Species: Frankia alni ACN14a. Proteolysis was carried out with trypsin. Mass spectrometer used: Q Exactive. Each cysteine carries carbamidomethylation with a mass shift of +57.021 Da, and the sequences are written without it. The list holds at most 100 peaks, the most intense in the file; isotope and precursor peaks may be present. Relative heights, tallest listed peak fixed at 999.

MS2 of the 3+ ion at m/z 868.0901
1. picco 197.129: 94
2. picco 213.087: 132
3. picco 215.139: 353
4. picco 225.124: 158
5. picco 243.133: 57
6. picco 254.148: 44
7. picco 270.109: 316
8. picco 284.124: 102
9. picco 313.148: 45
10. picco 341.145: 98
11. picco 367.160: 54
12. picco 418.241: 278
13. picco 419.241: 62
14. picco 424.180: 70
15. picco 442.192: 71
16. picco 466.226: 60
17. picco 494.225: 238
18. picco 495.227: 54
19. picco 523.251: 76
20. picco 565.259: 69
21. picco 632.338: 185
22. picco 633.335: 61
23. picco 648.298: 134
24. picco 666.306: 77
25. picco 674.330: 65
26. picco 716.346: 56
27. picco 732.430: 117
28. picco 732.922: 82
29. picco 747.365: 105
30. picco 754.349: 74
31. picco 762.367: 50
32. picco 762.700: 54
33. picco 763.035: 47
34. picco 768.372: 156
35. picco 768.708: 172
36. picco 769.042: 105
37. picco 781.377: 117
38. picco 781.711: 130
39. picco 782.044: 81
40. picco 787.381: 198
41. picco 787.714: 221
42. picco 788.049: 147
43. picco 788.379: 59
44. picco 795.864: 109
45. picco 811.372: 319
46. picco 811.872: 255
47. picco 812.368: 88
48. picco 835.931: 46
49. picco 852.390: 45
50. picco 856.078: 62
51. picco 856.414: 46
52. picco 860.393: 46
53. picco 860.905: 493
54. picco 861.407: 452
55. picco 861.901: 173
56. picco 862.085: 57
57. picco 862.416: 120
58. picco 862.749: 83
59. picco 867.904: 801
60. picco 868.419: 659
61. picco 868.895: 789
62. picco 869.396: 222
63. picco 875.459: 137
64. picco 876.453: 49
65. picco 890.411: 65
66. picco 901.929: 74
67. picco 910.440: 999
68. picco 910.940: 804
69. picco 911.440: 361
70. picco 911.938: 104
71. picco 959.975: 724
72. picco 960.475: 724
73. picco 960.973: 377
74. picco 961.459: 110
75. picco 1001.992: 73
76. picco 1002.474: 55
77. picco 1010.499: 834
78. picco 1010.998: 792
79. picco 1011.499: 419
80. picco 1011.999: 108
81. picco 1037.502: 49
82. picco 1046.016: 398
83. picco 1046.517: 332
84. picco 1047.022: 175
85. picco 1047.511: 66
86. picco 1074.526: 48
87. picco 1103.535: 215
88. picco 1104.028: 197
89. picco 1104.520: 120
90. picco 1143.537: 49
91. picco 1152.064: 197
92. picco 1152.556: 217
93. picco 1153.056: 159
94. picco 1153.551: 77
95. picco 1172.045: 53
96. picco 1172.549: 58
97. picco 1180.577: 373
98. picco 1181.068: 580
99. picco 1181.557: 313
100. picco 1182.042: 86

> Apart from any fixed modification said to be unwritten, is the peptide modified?
No modifications to list.

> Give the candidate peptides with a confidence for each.
1. ELGPDATVVVNCSGRGDKDVDTAAR [almost certain, 99%]

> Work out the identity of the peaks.
ion	m/z
y4	418.241
y6	632.338
y7	747.365
y8	875.459
y13^2	674.330
y14^2	754.349
y15^2	811.372
y16^2	860.905
y17^2	910.440
y18^2	959.975
y19^2	1010.499
y20^2	1046.016
y21^2	1103.535
y22^2	1152.064
y22^3	768.372
y23^2	1180.577
y23^3	787.381
b2	243.133
b22^2	1143.537
y16-NH3^2	852.390
y17-NH3^2	901.929
y19-NH3^2	1001.992
y20-NH3^2	1037.502
y23-NH3^2	1172.045
b2-H2O	225.124
b5-H2O	494.225
b6-H2O	565.259
b7-H2O	666.306
a2	215.139
precursor-H2O^3	862.085
internal-PD	213.087
internal-GPD	270.109
internal-PDA	284.124
internal-GPDA	341.145
y4+i	419.241
b5-H2O+i	495.227
y22^3+i	768.708
y22^3+2i	769.042
y23^3+i	787.714
y23^3+2i	788.049
y23^3+3i	788.379
y15^2+i	811.872
y15^2+2i	812.368
y16^2+i	861.407
y16^2+2i	861.901
precursor-H2O^3+i	862.416
precursor-H2O^3+2i	862.749
y17^2+i	910.940
y17^2+2i	911.440
y17^2+3i	911.938
y18^2+i	960.475
y18^2+2i	960.973
y19^2+i	1010.998
y19^2+2i	1011.499
y19^2+3i	1011.999
y20^2+i	1046.517
y20^2+2i	1047.022
y21^2+i	1104.028
y21^2+2i	1104.520
y22^2+i	1152.556
y22^2+2i	1153.056
y22^2+3i	1153.551
y23-NH3^2+i	1172.549